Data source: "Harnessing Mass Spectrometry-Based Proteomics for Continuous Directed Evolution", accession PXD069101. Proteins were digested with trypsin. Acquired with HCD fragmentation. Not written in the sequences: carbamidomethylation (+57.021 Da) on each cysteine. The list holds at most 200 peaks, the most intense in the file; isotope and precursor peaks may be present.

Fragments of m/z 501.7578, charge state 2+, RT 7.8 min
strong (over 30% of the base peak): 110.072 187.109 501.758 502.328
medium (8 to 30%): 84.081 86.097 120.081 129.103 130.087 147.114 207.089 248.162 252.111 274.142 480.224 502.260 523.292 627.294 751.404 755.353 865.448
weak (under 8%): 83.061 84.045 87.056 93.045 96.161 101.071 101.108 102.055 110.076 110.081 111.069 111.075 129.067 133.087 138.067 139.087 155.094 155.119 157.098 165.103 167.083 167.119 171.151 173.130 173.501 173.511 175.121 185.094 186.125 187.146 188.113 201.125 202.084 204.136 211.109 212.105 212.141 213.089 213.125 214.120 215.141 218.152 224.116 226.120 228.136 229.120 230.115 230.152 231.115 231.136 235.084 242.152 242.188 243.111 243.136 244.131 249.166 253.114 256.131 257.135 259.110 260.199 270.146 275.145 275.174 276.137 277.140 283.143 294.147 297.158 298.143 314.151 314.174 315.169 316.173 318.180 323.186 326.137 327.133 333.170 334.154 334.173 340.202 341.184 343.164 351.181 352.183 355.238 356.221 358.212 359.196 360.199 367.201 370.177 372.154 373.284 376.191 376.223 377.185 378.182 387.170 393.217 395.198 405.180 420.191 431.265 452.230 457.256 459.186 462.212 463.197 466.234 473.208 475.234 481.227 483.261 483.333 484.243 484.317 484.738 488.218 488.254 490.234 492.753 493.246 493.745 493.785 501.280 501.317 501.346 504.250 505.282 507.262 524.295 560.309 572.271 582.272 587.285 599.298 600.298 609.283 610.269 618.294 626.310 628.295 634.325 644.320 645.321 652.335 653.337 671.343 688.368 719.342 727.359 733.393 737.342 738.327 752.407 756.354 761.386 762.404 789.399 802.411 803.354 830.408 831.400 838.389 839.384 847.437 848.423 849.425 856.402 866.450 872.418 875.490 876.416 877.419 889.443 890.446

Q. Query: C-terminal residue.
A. Lysine (K).

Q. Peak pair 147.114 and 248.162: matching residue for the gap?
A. The gap is 101.048, which matches threonine (T), residue mass 101.048.

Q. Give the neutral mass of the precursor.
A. 1001.501 Da; that is (m/z − 1.00728) times 2.

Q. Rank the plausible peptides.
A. HNVEFQTK
Confidence: secure

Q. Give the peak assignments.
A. 84.045 imm. E-H2O | 84.081 imm. K-NH3 | 87.056 imm. N | 101.071 imm. Q | 101.108 imm. K | 102.055 imm. E | 110.072 imm. H | 120.081 imm. F | 129.103 y1-H2O | 130.087 y1-NH3 | 147.114 y1 | 186.125 internal-NV-CO | 201.125 internal-VE-CO | 211.109 internal-VE-H2O | 212.105 internal-QT-H2O | 214.120 internal-NV | 224.116 a2 | 229.120 internal-VE | 230.115 internal-QT | 230.152 y2-H2O | 231.136 y2-NH3 | 235.084 b2-NH3 | 248.162 y2 | 249.166 y2 M+1 | 252.111 b2 | 253.114 b2 M+1 | 276.137 internal-FQ | 277.140 internal-FQ M+1 | 314.151 b5++ | 323.186 a3 | 333.170 b3-H2O | 334.154 b3-NH3 | 334.173 b3-H2O M+1 | 343.164 internal-NVE | 351.181 b3 | 352.183 b3 M+1 | 358.212 y3-H2O | 359.196 y3-NH3 | 360.199 y3-NH3 M+1 | 367.201 y6-H2O++ | 376.191 internal-VEF | 376.223 y3 | 377.185 internal-FQT | 378.182 b6++ | 387.170 internal-EFQ-H2O | 405.180 internal-EFQ | 420.191 b7-NH3++ | 452.230 a4 | 462.212 b4-H2O | 463.197 b4-NH3 | 480.224 b4 | 481.227 b4 M+1 | 490.234 internal-NVEF | 492.753 prec-H2O++ | 493.246 prec-NH3++ | 493.745 prec-NH3++ M+1 | 501.758 prec++ | 502.260 prec++ M+1 | 504.250 internal-VEFQ | 505.282 y4-H2O | 523.292 y4 | 524.295 y4 M+1 | 599.298 a5 | 600.298 a5 M+1 | 609.283 b5-H2O | 610.269 b5-NH3 | 627.294 b5 | 628.295 b5 M+1 | 634.325 y5-H2O | 652.335 y5 | 653.337 y5 M+1 | 727.359 a6 | 733.393 y6-H2O | 737.342 b6-H2O | 738.327 b6-NH3 | 751.404 y6 | 752.407 y6 M+1 | 755.353 b6 | 756.354 b6 M+1 | 838.389 b7-H2O | 847.437 y7-H2O | 848.423 y7-NH3 | 849.425 y7-NH3 M+1 | 856.402 b7 | 865.448 y7 | 866.450 y7 M+1

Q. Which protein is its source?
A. Inositol-3-phosphate synthase (INO1, P11986), residues 90 to 97.

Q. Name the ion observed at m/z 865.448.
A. At m/z 865.448 the ion is y7, which denotes the last 7 residues (NVEFQTK), charge 1+.